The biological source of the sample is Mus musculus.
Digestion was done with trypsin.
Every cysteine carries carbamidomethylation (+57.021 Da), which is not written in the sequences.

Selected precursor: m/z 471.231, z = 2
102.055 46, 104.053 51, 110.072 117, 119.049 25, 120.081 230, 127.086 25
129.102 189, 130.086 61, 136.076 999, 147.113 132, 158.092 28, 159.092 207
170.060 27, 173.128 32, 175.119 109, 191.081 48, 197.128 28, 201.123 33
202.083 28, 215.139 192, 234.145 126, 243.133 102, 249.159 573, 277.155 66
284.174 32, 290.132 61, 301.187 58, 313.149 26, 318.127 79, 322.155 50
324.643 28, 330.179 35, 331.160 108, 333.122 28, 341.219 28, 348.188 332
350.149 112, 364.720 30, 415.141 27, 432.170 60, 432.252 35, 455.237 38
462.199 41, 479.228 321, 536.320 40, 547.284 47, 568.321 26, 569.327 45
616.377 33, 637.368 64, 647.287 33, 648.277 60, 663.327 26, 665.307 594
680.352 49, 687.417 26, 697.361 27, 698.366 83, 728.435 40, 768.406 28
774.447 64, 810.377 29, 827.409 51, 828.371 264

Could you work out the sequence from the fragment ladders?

The neutral mass is 940.447 Da for the 2+ precursor at m/z 471.231.

The y series is read from the C-terminus and starts from water plus a proton (19.018):
y1 147.113: +128.095 = K
y2 234.145: +87.032 = S
y3 348.188: +114.043 = N
y4 479.228: +131.040 = M
y5 665.307: +186.079 = W
y6 828.371: +163.064 = Y
Spacing between the final y ion and MH+: 113.08 = L/I

The peptide in the match is IYWMNSK, at 940.448 Da by calculation. Telling L from I takes more than these masses.

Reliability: 99%
Interpreted peaks:
- 104.053: M immonium
- 129.102: y1-H2O
- 130.086: y1-NH3
- 136.076: Y immonium
- 147.113: y1
- 159.092: W immonium
- 202.083: int(NS)
- 234.145: y2
- 249.159: a2
- 277.155: b2
- 290.132: int(WM-CO)
- 318.127: int(WM)
- 322.155: int(YW-CO)
- 324.643: y5-NH3^2
- 330.179: y3-H2O
- 331.160: y3-NH3
- 333.122: int(MNS)
- 348.188: y3
- 350.149: int(YW)
- 432.170: int(WMN)
- 462.199: y4-NH3
- 479.228: y4
- 648.277: y5-NH3
- 665.307: y5
- 828.371: y6